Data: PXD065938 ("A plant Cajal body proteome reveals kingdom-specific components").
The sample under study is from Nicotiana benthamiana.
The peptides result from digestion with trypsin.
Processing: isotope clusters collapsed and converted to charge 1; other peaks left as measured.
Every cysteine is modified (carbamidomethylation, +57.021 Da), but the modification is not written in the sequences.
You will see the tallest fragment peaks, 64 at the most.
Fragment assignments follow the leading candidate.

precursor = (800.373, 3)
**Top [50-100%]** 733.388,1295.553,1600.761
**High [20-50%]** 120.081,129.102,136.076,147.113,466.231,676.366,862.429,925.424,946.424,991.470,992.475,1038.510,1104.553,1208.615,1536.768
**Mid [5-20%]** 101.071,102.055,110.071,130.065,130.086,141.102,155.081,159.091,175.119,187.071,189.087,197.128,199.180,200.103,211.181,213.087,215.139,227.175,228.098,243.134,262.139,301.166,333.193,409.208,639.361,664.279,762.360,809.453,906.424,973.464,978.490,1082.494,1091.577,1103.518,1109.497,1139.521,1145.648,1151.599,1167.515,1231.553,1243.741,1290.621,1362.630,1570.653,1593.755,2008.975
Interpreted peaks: y1 at 147.113; y2 at 262.139; y3 at 409.208; y4 at 466.231; y6 at 676.366; y7 at 733.388; y8 at 862.429; y9 at 991.470; y10 at 1104.553; y12 at 1290.621; b2 at 227.175; b5 at 639.361; b7 at 946.424; b8 at 1109.497; b10 at 1295.553; y1-H2O at 129.102; y1-NH3 at 130.086; y9-H2O at 973.464; b10-CH4SO at 1231.553; a2 at 199.180; GP internal at 155.081; GE internal at 187.071; EI-CO internal at 215.139; EI internal at 243.134; imm Q at 101.071; imm E at 102.055; imm H at 110.071; imm F at 120.081; imm Y at 136.076
Peptide: ILQHFCM(ox)YGEIEEGPLGFDK
Probability correct: 0.99
PTMs: oxidation on M7; Chemical formula: C108H159N25O33S2; Bond coverage: 13 of 19; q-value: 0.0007; Observed mass: 2398.097 Da